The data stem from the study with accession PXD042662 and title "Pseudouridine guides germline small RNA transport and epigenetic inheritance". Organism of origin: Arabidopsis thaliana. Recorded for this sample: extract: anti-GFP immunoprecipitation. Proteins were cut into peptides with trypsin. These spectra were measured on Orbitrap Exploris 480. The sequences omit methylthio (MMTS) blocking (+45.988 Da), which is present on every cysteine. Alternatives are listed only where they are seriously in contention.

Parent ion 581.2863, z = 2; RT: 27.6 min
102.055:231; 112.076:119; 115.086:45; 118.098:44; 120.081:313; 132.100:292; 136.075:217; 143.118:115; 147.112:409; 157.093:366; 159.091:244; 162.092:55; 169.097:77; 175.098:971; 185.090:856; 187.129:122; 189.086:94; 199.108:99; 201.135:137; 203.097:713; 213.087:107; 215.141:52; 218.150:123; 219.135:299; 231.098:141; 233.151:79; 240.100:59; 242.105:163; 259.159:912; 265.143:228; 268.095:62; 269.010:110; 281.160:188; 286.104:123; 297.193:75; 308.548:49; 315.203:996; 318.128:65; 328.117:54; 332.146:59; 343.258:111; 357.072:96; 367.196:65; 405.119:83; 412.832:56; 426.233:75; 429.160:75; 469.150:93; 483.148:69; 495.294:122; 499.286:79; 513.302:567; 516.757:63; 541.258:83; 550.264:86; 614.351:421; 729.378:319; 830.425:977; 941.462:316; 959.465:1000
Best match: TTETDTPTPAK, 99%
Mods: none; Formula: C48H80N12O21; Mass error: +1.7 ppm; Intensity explained: 49%; Measured neutral mass: 1160.558 Da; Peptide ends: one end was not made by the enzyme
Peaks accounted for:
* 147.112 = y(1)
* 218.150 = y(2)
* 315.203 = y(3)
* 513.302 = y(5)
* 614.351 = y(6)
* 729.378 = y(7)
* 830.425 = y(8)
* 959.465 = y(9)
* 332.146 = b(3)
* 297.193 = y(3)-H2O
* 495.294 = y(5)-H2O
* 941.462 = y(9)-H2O
* 185.090 = b(2)-H2O
* 169.097 = int(PA)
* 199.108 = int(TP)
* 213.087 = int(TE-H2O)
* 231.098 = int(TE)
* 318.128 = int(TDT)
* 367.196 = int(PTPA)
* 102.055 = E immonium